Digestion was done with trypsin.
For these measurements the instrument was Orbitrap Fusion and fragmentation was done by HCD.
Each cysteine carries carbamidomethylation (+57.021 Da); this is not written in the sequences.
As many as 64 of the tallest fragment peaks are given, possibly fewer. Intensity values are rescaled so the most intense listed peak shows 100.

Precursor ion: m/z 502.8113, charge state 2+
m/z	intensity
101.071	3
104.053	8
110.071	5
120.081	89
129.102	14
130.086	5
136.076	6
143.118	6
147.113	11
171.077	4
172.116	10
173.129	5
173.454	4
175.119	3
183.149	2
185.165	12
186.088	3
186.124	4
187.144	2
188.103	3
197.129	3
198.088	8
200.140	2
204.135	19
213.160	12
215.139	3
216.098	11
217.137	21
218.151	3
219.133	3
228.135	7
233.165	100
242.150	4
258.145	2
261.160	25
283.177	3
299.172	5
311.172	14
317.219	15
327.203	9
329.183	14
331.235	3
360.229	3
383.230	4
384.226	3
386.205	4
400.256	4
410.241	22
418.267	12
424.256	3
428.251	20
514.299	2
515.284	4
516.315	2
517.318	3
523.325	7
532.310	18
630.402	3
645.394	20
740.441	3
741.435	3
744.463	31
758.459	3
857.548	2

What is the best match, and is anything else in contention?
FIVINTIGK [near certain, 99%]

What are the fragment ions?
120.081 -> imm F, 129.102 -> y1-H2O, 130.086 -> y1-NH3, 147.113 -> y1, 185.165 -> int. IV-CO, 186.124 -> y2-H2O, 187.144 -> int. TI-CO, 188.103 -> int. NT-CO, 197.129 -> int. TI-H2O, 198.088 -> int. NT-H2O, 200.140 -> int. IN-CO, 204.135 -> y2, 213.160 -> int. IV, 215.139 -> int. TI, 216.098 -> int. NT, 228.135 -> int. IN, 233.165 -> a2, 258.145 -> y5-NH3++, 261.160 -> b2, 311.172 -> int. INT-H2O, 317.219 -> y3, 327.203 -> int. VIN, 329.183 -> int. INT, 360.229 -> b3, 386.205 -> int. NTIG, 400.256 -> y4-H2O, 418.267 -> y4, 428.251 -> int. VINT, 514.299 -> y5-H2O, 515.284 -> y5-NH3, 532.310 -> y5, 645.394 -> y6, 744.463 -> y7, 857.548 -> y8

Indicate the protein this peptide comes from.
ROK family protein (xylR, D5RDU4), residues 136 to 144.